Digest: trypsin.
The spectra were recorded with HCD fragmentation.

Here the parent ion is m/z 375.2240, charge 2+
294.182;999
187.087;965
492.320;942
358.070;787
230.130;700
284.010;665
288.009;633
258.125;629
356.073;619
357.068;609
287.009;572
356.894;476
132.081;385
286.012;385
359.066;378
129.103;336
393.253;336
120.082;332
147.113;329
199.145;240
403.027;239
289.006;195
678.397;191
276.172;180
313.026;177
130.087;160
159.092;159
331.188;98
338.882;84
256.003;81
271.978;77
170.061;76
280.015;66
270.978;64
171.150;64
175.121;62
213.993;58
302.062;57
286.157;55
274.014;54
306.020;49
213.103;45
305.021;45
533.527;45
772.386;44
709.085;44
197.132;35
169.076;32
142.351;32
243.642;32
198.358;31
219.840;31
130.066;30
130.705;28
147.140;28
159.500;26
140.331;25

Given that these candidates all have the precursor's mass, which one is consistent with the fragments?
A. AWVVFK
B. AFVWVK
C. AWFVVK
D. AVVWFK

(A)
The number of matched b and y ions is 6 for A, 2 for B, 4 for C and 3 for D.

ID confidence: 99%
Explained peaks:
294.182 → y2
492.320 → y4
230.130 → a2
258.125 → b2
129.103 → y1-H2O
393.253 → y3
120.082 → immonium F
147.113 → y1
678.397 → y5
276.172 → y2-H2O
130.087 → y1-NH3
159.092 → immonium W
331.188 → y5-NH3^2